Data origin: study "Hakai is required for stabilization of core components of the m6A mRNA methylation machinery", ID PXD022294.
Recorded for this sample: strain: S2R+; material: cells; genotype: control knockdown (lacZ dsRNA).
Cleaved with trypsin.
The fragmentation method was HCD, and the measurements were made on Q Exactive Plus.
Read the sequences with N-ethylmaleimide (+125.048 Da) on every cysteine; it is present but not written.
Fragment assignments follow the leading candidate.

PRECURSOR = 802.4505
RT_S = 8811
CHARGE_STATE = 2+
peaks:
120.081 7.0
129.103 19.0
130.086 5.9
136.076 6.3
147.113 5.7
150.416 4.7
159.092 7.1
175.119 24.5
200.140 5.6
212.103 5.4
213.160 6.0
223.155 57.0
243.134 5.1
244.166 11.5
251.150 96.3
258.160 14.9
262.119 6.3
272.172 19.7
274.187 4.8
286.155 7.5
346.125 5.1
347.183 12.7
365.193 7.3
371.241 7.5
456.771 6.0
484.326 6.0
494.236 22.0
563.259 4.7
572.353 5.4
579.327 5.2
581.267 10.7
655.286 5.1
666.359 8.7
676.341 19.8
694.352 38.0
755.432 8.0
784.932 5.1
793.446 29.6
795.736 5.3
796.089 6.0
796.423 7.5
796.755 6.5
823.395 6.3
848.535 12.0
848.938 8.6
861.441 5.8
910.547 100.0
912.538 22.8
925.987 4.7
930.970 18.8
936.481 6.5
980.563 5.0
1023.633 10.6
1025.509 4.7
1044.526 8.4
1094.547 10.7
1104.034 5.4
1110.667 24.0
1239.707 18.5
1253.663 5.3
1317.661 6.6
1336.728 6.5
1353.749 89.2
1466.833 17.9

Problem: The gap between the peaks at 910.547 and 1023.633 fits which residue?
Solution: The distance between the peaks is 113.086, which fits the residue mass of leucine or isoleucine (L/I), 113.084.

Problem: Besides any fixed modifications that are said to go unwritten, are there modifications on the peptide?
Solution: No modification to report.

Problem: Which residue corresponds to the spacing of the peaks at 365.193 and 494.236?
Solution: The gap comes to 129.043. The residue that fits is glutamate (E), residue mass 129.043.

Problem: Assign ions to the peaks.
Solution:
y1: 175.119
y2: 274.187
y5: 572.353
y8: 910.547
y9: 1023.633
y10: 1110.667
y11: 1239.707
y12: 1353.749
y13: 1466.833
b2: 251.150
b3: 365.193
b4: 494.236
b5: 581.267
b6: 694.352
y12-NH3: 1336.728
b3-H2O: 347.183
b5-H2O: 563.259
b6-H2O: 676.341
a2: 223.155
a6: 666.359
precursor-H2O++: 793.446
int. LV: 213.160

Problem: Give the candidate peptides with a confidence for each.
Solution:
1. HLNESLPQLNALVR, 99%

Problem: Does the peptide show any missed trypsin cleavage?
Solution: Missed cleavages: none.